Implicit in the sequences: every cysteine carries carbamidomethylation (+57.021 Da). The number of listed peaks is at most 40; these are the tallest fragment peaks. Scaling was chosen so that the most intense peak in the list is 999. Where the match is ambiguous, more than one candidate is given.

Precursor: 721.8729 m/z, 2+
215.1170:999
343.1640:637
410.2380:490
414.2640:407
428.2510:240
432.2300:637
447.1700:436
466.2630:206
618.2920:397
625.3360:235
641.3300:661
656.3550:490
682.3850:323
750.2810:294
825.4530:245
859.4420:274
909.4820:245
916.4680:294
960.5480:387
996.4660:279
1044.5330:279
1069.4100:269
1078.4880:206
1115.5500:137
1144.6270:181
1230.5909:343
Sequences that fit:
  VLDAGAGQLWEQR [0.99]
Mods: none; Elemental formula: C63H99N19O20; Monoisotopic mass: 1441.7314 Da; Matched intensity: 21%; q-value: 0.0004; Protein: adenylate kinase (CHLRE_07g325723v5, A8JH21); Precursor neutral mass: 1441.731 Da; Residues the ladder does not order: V1-L2, G5-A6, Q8-L9, W10-R13
Fragment matches:
215.1170:999 unassigned
343.1640:637 unassigned
410.2380:490 unassigned
414.2640:407 unassigned
428.2510:240 unassigned
432.2300:637 unassigned
447.1700:436 unassigned
466.2630:206 unassigned
618.2920:397 y4
625.3360:235 unassigned
641.3300:661 unassigned
656.3550:490 unassigned
682.3850:323 unassigned
750.2810:294 unassigned
825.4530:245 b9
859.4420:274 y6
909.4820:245 unassigned
916.4680:294 y7
960.5480:387 unassigned
996.4660:279 unassigned
1044.5330:279 y9
1069.4100:269 unassigned
1078.4880:206 unassigned
1115.5500:137 y10
1144.6270:181 unassigned
1230.5909:343 y11

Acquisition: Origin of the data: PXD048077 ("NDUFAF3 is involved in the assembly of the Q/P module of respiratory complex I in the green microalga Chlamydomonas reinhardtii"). The biological material was derived from Chlamydomonas reinhardtii. Digestion of the proteins employed trypsin. Which instrument? Q Exactive.